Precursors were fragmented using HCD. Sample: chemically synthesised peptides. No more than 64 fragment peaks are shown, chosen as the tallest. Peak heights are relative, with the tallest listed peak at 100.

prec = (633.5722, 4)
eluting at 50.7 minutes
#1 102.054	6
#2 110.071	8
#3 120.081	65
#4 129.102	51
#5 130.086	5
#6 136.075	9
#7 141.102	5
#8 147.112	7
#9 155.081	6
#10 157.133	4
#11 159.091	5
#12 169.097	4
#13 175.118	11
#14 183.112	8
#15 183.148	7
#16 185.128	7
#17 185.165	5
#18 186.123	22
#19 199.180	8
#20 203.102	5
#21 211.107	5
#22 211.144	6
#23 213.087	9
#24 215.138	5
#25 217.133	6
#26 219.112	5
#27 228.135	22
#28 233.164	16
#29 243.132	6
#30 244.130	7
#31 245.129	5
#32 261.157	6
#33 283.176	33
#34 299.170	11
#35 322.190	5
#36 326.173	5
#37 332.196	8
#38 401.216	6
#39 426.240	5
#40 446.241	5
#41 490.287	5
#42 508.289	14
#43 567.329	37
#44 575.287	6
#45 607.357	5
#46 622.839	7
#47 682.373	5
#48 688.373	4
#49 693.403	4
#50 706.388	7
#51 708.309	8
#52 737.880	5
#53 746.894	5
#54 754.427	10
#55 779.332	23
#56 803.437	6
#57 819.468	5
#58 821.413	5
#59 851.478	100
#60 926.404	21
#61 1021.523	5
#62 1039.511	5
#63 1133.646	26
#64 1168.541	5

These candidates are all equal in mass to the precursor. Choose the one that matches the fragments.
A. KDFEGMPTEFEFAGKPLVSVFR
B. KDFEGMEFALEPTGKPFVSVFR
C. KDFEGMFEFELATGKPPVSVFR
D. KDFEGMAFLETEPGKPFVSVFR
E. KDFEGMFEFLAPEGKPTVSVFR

Option D, KDFEGMAFLETEPGKPFVSVFR.

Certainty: 99%
Ion assignments: 175.118 = y1 | 322.190 = y2 | 508.289 = y4 | 607.357 = y5 | 754.427 = y6 | 851.478 = y7 | 426.240 = y7^2 | 490.287 = y8^2 | 1133.646 = y10 | 567.329 = y10^2 | 682.373 = y12^2 | 746.894 = y13^2 | 803.437 = y14^2 | 244.130 = b2 | 708.309 = b6 | 779.332 = b7 | 926.404 = b8 | 1039.511 = b9 | 1168.541 = b10 | 622.839 = y11-18^2 | 737.880 = y13-18^2 | 155.081 = internal-PG | 186.123 = internal-GK | 215.138 = internal-LE-28 | 217.133 = internal-PF-28 | 219.112 = internal-AF | 243.132 = internal-LE | 245.129 = internal-PF | 283.176 = internal-PGK | 332.196 = internal-AFL | 102.054 = E immonium | 120.081 = F immonium